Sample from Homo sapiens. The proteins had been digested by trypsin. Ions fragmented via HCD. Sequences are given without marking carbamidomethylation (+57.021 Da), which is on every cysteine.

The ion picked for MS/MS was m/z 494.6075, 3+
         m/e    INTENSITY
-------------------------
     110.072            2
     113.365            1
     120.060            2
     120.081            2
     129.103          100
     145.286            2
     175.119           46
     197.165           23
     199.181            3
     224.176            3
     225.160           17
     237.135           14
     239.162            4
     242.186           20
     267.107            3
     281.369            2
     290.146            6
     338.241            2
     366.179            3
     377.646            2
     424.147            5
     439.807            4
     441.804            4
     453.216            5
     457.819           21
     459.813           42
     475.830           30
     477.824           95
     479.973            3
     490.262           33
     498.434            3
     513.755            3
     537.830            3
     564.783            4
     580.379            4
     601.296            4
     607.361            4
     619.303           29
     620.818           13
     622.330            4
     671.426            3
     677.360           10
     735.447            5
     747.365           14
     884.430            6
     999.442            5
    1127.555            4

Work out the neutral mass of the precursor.
Take the m/z, subtract 1.00728, multiply what remains by 3, and you get 1480.801 Da.

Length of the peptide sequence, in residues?
The peptide is 12 residues long.

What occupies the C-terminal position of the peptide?
Arginine (R)

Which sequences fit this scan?
KIIKDHQESLDR
Estimated probability: 99%

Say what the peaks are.
mz,ion
175.119,y1
290.146,y2
490.262,y4
619.303,y5
747.365,y6
884.430,y7
999.442,y8
620.818,y10^2+
677.360,y11^2+
242.186,b2
735.447,b6
601.296,y5-H2O
224.176,b2-H2O
225.160,b2-NH3
338.241,b3-NH3
580.379,b5-H2O
110.072,Imm-H

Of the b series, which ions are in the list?
b2 and b6.

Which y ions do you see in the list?
y1, y2, y4, y5, y6, y7, y8, y10 and y11.